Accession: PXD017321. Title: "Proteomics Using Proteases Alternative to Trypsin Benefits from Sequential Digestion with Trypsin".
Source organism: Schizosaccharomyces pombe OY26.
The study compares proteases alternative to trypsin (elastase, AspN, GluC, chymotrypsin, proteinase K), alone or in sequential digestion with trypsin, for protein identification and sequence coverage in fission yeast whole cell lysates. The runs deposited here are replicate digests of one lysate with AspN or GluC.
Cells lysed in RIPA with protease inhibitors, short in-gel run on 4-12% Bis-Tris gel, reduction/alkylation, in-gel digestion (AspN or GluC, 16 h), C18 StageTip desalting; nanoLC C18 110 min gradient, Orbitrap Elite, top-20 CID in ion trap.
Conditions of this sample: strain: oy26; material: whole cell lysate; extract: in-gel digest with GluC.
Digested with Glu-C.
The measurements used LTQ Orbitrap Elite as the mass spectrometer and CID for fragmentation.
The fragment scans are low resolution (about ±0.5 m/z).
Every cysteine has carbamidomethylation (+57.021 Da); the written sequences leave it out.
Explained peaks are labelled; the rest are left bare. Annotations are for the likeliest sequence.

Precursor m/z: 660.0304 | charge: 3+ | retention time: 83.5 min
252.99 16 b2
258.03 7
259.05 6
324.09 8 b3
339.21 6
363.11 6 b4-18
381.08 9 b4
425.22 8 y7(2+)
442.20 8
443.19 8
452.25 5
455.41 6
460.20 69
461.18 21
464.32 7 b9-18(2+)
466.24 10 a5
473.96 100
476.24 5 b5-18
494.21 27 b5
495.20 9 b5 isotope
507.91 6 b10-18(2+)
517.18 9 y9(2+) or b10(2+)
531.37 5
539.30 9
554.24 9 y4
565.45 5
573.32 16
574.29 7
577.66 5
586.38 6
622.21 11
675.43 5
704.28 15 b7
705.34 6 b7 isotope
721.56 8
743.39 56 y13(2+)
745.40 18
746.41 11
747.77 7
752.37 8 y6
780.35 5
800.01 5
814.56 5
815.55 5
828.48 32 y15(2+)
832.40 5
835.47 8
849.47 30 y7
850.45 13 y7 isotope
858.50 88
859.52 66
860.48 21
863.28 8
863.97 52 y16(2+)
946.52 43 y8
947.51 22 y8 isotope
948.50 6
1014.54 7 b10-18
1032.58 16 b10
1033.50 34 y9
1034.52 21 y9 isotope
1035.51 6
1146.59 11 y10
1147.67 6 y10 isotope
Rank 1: DHAGIPLKISPPVVSYRE
Confidence in the match: 99%
Mods: none
Theoretical neutral mass: 1977.0684 Da
Share of listed intensity explained: 46%
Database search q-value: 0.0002
From protein: Elongation factor 2 (eft201, O14460)
Stretches of unproven order: D1-H2, P6-L7, S15-E18